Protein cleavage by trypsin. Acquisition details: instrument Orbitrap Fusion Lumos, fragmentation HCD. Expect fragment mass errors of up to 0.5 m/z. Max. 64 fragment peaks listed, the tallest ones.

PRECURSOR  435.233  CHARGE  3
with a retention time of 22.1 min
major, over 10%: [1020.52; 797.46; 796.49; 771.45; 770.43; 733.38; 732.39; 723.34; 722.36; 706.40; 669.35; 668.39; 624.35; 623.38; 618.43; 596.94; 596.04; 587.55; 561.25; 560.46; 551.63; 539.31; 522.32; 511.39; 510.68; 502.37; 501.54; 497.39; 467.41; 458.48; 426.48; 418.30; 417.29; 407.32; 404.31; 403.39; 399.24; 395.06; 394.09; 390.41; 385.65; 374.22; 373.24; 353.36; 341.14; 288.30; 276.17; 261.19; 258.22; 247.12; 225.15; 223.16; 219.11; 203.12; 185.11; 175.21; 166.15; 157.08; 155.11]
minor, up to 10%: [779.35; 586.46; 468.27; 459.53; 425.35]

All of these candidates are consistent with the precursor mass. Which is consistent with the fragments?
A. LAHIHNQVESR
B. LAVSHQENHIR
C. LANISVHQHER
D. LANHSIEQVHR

LAVSHQENHIR (B).

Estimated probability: 99%
What each peak is: 157.08 -> a2 or y1-H2O, 175.21 -> y1, 185.11 -> b2, 288.30 -> y2, 341.14 -> y8³⁺, 407.32 -> y3-H2O, 425.35 -> y3, 467.41 -> y7²⁺, 510.68 -> y8²⁺, 522.32 -> y4-NH3, 539.31 -> y4, 560.46 -> y9²⁺, 596.04 -> y10²⁺, 668.39 -> y5, 669.35 -> y5 13C, 796.49 -> y6, 797.46 -> y6 13C, 1020.52 -> y8